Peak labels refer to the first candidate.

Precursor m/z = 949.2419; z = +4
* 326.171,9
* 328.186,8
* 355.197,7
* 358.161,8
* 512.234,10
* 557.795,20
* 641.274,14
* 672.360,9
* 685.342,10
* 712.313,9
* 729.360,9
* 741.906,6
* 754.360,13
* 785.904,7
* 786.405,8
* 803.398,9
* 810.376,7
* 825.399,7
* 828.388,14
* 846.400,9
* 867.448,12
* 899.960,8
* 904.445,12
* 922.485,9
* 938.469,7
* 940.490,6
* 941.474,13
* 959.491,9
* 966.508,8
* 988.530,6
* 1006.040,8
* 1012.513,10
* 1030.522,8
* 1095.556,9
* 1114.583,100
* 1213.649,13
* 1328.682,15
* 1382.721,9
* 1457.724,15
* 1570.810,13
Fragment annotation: 1114.583 (y9+) | 557.795 (y9++) | 1457.724 (y12+) | 1328.682 (y11+) | 828.388 (b8-H2O+) | 641.274 (int(PLDGEE)) | 941.474 (b9-H2O+) | 1213.649 (y10+) | 1570.810 (y13+) | 904.445 (y7+) | 512.234 (int(PLDGE)) | 1012.513 (b10-H2O+) | 672.360 (y5+) | 326.171 (int(PLD)) | 959.491 (b9+) | 1382.721 (y24++) | 803.398 (y6+) | 729.360 (y12++) | 846.400 (b8+) | 786.405 (y13++ 13C) | 1030.522 (b10+) | 328.186 (int(VEV)) | 358.161 (int(LED)) | 899.960 (y15++) | 1006.040 (y17++) | 355.197 (b4-H2O+) | 785.904 (y13++) | 940.490 (y16-H2O++)
Rank 1: TVTAWDTAIAPLDGEELIVEVLEDVPLTMHNFVR
Probability correct: 90%
Mods: none | Calculated monoisotopic mass: 3792.9284 Da | Share of listed intensity explained: 79% | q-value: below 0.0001 | Species: Mus musculus | Order taken from the database: T1-A8, P11-L17, I18-V19, E20-V21, P26-L27, H30-R34

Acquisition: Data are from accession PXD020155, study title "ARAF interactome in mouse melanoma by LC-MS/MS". Sample source (organism): Mus musculus. Conditions of this sample: strain: NRAS-mutated mouse melanoma cells; material: cultured melanoma cells; medium: HAM F-12 with 10% fetal bovine serum; extract: anti-ARAF immunoprecipitation, on-bead tryptic digest. Proteolysis was carried out with trypsin. The peptide ions were fragmented by HCD; the mass spectrometer was Q Exactive HF-X.